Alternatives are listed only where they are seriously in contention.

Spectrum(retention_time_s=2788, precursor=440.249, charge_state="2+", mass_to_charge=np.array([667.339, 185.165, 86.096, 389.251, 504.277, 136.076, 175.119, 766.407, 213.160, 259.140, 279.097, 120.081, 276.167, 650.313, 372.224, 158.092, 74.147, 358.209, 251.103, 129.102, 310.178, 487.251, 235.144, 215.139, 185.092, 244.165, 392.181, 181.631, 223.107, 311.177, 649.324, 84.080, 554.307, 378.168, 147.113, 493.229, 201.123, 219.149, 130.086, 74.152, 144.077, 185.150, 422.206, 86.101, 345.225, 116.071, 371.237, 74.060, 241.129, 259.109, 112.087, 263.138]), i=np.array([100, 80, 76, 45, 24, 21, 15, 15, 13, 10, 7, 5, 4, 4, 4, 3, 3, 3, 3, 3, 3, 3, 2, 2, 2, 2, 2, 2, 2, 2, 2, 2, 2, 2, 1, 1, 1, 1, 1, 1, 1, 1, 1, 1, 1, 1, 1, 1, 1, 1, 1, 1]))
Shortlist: {"LVYDITR": "65%", "IVYDITR": "30%"}
Neutral mass: 878.483 Da
Labelled peaks for the first candidate: 175.119 -> y(1) +R, 276.167 -> y(2) +T, 389.251 -> y(3) +I, 504.277 -> y(4) +D, 667.339 -> y(5) +Y, 766.407 -> y(6) +V, 213.160 -> b(2) +LV, 158.092 -> y(1)-17, 259.140 -> y(2)-17, 371.237 -> y(3)-18, 372.224 -> y(3)-17, 487.251 -> y(4)-17, 649.324 -> y(5)-18, 650.313 -> y(5)-17, 358.209 -> b(3)-18, 185.165 -> a(2), 215.139 -> IT internal, 235.144 -> VY-28 internal, 251.103 -> YD-28 internal, 263.138 -> VY internal, 279.097 -> YD internal, 378.168 -> VYD internal, 392.181 -> YDI internal, 493.229 -> YDIT internal, 74.060 -> imm. T, 86.096 -> imm. L/I, 112.087 -> imm. R-17, 136.076 -> imm. Y

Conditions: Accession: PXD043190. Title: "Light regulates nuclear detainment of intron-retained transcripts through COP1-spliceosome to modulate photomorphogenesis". The biological source of the sample is Arabidopsis thaliana. The sample: genotype: DCS2 overexpression (YFP tag); treatment: immunoprecipitation bait DCS2 (YFP tag). Protein cleavage by trypsin. Fragmentation was carried out by HCD, with Orbitrap Fusion as the instrument.